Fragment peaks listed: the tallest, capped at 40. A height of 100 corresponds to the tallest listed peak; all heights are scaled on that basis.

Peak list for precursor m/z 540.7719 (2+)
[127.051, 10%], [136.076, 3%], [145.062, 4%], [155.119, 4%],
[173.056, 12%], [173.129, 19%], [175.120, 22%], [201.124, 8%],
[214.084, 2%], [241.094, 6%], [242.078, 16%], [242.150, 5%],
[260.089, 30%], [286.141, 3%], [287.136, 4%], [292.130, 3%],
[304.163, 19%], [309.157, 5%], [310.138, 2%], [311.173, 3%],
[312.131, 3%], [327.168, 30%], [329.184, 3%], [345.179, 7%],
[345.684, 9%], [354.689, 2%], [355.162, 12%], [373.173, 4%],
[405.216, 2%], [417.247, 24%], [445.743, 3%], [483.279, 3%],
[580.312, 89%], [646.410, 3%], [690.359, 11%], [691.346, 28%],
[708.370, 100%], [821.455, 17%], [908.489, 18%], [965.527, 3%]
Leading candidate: GDSLQYIER
P(correct): 99%
Next best: nothing close
Molecular formula: C46H73N13O17
Theoretical neutral mass: 1079.5247 Da
Bonds covered: 7 of 8
Protein match: Serine/threonine-protein kinase PLK1 (PLK1, P53350)
Residues: 448-456
Organism: Homo sapiens
Neutral mass: 1079.529 Da
Order not fixed by the main ion series: G1-D2
Assignments: 708.37 -> y5; 580.31 -> y4; 260.09 -> b3; 691.35 -> y5-NH3; 417.25 -> y3; 175.12 -> y1; 173.13 -> int. SL-CO; 304.16 -> y2; 908.49 -> y7; 821.46 -> y6; 242.08 -> b3-H2O; 355.16 -> b4-H2O; 173.06 -> b2; 690.36 -> y5-H2O; 345.68 -> y5-H2O^2+; 201.12 -> int. SL; 345.18 -> a4; 242.15 -> int. LQ; 373.17 -> b4; 287.14 -> y2-NH3; 145.06 -> a2; 329.18 -> int. SLQ; 311.17 -> int. SLQ-H2O; 136.08 -> Y immonium; 445.74 -> y7-H2O^2+; 292.13 -> int. QY; 405.22 -> int. LQY; 354.69 -> y5^2+

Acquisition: The biological material was derived from Homo sapiens. Which fragmentation method? HCD.